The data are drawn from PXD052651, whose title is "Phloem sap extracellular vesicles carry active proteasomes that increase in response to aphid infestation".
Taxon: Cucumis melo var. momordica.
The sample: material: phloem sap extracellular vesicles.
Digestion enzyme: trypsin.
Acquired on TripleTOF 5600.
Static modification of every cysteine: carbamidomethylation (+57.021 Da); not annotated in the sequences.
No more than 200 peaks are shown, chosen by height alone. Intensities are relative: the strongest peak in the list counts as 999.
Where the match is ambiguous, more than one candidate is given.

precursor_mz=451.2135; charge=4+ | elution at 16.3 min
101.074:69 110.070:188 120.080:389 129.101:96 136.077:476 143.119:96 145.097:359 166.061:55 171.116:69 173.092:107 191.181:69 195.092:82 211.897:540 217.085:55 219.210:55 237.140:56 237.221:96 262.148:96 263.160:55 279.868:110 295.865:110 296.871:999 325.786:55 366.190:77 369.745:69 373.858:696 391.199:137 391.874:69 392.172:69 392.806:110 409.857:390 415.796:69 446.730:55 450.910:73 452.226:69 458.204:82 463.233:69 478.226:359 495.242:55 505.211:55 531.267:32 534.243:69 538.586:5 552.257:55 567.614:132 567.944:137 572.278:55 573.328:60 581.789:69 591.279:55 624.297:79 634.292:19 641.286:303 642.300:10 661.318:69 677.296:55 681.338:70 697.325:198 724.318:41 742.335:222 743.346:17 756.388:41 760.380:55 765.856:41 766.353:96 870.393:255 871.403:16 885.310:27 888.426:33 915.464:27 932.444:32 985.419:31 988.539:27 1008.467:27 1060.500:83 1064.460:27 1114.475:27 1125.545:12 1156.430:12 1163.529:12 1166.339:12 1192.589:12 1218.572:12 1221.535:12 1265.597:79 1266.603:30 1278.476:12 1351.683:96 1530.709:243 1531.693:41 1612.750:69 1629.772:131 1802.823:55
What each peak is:
H immonium 110.070
Y immonium 136.077
a2 145.097
b2 173.092
y2 262.148
y3 391.199
y4 478.226
y15(3+) 567.614
y15(3+) 13C 567.944
b11-H2O(2+) 572.278
y11-NH3(2+) 624.297
y5 641.286
y12(2+) 697.325
y6-H2O 724.318
y6 742.335
y13(2+) 765.856
y7 870.393
y7 13C 871.403
b9 932.444
b10 1060.500
y9 1064.460
y13 1530.709
y14-NH3 1612.750
y14 1629.772
Ranked matches: {"TAVHESLGHQTYSESR": "90%"}
Molecular formula: C75H116N24O28 | Calculated monoisotopic mass: 1800.8391 Da | Precursor error: -7.9 ppm | Explained intensity: 37% | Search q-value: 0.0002 | From protein: Protein DJ-1-like protein D-like (E5676_scaffold655G00890, A0A5D3E1S4) | Position in protein: 29-44 | Protein's organism: Cucumis melo | Order not shown by the fragments: E5-L7, G8-H9, S15-R16